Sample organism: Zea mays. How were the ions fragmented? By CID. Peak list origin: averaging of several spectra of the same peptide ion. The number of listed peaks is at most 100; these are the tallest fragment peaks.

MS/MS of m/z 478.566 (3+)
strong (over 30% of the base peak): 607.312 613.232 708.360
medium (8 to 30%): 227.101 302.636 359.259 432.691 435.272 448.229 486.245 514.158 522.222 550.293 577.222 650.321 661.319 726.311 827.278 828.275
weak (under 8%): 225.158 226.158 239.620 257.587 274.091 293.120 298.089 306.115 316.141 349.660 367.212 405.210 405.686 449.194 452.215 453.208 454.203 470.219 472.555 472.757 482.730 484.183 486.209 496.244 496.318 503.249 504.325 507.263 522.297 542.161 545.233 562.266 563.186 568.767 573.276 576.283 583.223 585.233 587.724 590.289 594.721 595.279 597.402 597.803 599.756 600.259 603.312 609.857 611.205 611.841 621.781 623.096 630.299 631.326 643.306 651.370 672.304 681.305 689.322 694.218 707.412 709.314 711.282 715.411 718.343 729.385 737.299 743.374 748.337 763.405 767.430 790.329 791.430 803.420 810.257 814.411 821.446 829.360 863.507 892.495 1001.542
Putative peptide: VHSEC[Carbamidomethyl]LTGDIFR, confident, 99%
Molecular formula: C61H96N18O20S | Cleavages seen: 7 of 11 | Order not fixed by the main ion series: V1-E4, I10-F11
Fragment annotation:
435.272 → y3
550.293 → y4
607.312 → y5
708.360 → y6
821.446 → y7
453.208 → b4
227.101 → b4(2+)
613.232 → b5
726.311 → b6
630.299 → b11(2+)
590.289 → y5-17
803.420 → y7-18
482.730 → y8-17(2+)
585.233 → a5
472.555 → precursor-18(3+)
514.158 → HSEC[Carbamidomethyl] internal